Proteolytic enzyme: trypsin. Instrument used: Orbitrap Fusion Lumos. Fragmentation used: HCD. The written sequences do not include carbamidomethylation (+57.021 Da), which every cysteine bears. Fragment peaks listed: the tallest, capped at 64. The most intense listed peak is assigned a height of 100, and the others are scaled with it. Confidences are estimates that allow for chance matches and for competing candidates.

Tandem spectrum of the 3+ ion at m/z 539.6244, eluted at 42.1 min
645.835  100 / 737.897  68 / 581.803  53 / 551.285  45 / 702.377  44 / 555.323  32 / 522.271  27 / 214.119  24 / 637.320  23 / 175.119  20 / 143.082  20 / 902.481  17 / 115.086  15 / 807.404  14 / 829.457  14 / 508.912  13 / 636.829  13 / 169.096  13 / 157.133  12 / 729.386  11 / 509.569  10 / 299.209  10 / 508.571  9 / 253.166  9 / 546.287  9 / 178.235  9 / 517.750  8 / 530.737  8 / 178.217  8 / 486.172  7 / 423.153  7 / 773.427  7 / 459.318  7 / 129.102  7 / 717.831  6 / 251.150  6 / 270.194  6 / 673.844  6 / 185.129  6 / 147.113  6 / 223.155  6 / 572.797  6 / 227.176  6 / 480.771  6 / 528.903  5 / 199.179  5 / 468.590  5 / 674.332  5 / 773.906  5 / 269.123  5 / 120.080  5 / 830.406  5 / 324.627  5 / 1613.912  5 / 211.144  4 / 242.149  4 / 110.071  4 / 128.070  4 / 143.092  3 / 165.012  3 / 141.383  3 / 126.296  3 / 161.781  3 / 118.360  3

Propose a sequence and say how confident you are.
1. AAAIQAMSLDADRRK (prob. 99%)

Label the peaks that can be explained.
{"y11 2+": 645.835, "y13 2+": 737.897, "y10 2+": 581.803, "y12 2+": 702.377, "b3": 214.119, "y11-NH3 2+": 637.320, "b2": 143.082, "a2": 115.086, "y11-H2O 2+": 636.829, "int. AI-CO": 157.133, "y13-NH3 2+": 729.386, "y9 2+": 546.287, "y14 2+": 773.427, "y3": 459.318, "y1-H2O": 129.102, "int. AI": 185.129, "y1": 147.113, "y10-H2O 2+": 572.797, "y8 2+": 480.771, "y12 3+": 468.590, "int. IQ": 242.149}